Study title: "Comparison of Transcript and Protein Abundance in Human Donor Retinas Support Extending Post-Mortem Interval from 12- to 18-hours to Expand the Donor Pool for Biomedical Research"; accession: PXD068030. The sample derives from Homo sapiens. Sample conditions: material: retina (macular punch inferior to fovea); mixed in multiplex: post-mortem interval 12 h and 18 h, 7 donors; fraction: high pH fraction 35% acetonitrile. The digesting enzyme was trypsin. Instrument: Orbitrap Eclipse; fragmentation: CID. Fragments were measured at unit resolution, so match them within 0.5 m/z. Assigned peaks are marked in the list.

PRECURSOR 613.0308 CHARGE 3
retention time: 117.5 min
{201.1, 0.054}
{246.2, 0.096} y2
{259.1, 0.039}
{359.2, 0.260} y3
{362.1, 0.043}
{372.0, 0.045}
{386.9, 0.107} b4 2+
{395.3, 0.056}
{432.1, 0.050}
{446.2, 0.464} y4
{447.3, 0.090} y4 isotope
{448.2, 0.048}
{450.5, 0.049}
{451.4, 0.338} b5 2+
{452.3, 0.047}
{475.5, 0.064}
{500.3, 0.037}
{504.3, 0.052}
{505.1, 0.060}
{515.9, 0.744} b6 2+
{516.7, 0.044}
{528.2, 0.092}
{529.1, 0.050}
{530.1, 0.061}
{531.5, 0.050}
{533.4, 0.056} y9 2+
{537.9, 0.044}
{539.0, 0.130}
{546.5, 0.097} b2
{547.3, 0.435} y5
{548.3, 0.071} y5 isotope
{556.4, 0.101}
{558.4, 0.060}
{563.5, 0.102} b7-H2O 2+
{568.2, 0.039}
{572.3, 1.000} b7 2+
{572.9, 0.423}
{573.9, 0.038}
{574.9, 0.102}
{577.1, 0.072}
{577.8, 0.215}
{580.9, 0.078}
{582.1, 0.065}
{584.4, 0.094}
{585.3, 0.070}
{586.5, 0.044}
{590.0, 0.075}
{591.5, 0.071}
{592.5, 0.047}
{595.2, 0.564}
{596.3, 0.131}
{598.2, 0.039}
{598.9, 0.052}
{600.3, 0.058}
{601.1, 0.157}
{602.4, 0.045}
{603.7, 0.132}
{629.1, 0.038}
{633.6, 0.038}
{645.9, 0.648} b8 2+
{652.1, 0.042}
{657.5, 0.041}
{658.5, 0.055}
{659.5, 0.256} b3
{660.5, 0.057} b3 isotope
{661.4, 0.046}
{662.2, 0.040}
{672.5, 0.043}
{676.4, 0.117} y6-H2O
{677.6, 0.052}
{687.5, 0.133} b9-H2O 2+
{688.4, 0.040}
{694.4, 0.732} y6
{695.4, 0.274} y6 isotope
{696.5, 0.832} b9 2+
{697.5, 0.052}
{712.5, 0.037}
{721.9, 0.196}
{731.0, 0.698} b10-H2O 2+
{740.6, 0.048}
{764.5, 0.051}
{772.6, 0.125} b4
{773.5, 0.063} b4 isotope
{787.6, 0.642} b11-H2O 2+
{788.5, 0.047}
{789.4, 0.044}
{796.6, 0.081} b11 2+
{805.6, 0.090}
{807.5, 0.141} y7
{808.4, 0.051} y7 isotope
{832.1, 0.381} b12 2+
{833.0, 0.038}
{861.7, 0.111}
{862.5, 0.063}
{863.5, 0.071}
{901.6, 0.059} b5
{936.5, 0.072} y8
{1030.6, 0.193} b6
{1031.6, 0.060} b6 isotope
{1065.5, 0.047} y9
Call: [TMTpro]-QLILEEIFTSLAR (confidence 99%)
PTMs: a TMTpro tag on the N-terminus
Chemical formula: C78[13C]7H142N18[15N]2O24
Monoisotopic mass: 1836.0681 Da
Explained intensity: 65%
Protein match: Nipped-B-like protein (NIPBL, Q6KC79)
Organism: Homo sapiens